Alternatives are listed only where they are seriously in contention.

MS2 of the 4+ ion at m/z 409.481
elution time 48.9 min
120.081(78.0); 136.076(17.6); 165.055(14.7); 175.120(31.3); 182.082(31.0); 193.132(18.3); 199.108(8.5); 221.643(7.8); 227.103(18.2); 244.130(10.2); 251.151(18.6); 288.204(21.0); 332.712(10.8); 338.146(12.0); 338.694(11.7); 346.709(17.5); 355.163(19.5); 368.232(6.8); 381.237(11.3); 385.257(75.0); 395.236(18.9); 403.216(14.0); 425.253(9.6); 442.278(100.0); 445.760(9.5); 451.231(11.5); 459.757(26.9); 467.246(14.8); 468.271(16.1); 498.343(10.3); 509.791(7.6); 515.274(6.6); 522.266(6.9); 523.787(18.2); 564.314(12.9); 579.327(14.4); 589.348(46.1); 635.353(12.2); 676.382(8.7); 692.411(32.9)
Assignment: LHKAEIPEQFGPIR, probability 99%
Mods: none | Formula: C75H119N21O20 | Monoisotopic mass: 1633.8940 Da | Matched intensity: 71% | Bonds covered: 10 of 13 | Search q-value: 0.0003 | Protein match: Echinoderm microtubule-associated protein-like 1 (Eml1, Q05BC3) | Residues whose order the peaks leave open: L1-H2, K3-E5
Fragment ions: 442.278 -> y4, 120.081 -> immonium F, 385.257 -> y3, 589.348 -> y5, 692.411 -> b6, 175.120 -> y1, 459.757 -> b8^2, 288.204 -> y2, 355.163 -> int. PEQ, 395.236 -> b7^2, 251.151 -> b2, 193.132 -> y3^2, 523.787 -> b9^2, 227.103 -> int. PE, 346.709 -> b6^2, 579.327 -> b5, 425.253 -> y4-NH3, 199.108 -> int. PE-CO, 221.643 -> y4^2, 368.232 -> y3-NH3, 515.274 -> b9-NH3^2

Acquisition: Taxon: Mus musculus. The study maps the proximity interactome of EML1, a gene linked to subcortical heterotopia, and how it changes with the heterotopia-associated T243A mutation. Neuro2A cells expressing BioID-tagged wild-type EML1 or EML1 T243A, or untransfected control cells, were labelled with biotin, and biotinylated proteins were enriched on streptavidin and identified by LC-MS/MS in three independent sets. Experimental condition: strain: Neuro2A; material: cells; genotype: BioID-EML1 wild type; treatment: biotin; dose: 0.05 mM; extract: streptavidin pull-down of biotinylated proteins. For digestion, trypsin was used. Measured on Q Exactive (HCD).